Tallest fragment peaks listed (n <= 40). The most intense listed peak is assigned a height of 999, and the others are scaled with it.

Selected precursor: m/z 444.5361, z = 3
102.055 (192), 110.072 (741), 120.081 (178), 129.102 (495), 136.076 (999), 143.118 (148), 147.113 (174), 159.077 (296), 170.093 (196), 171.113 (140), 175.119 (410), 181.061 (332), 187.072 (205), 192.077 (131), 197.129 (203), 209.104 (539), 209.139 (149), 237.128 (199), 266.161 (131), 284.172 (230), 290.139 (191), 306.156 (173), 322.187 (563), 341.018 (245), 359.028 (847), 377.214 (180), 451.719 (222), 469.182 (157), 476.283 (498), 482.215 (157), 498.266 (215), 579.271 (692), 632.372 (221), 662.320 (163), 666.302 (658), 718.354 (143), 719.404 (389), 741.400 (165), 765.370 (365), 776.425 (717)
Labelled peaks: {"175.12": "y1", "322.19": "y2", "482.22": "y3", "579.27": "y4", "290.14": "y4 2+", "765.37": "y6", "451.72": "y7 2+", "666.30": "b6", "306.16": "internal-PAH", "110.07": "imm H", "120.08": "imm F"}
Peptide call: NM[+15.9949]PAHVSPC[+57.0215]FR
Probability: 0.99
Alternative assignments: none in contention
PTMs: oxidation on M2 and carbamidomethylation on C9
Theoretical neutral mass: 1330.5911 Da
Bonds covered: 7 of 10
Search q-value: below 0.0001
Source protein: Small ribosomal subunit protein uS17 (DPMN_011404, A0A9D4S2G2)
Order not shown by the fragments: N1-A4

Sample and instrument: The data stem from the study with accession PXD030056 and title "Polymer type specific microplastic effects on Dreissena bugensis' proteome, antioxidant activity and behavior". The sample analysed here came from Dreissena rostriformis bugensis. Conditions of this sample: material: digestive gland. The protease here was trypsin. Acquisition was done on Q Exactive HF-X.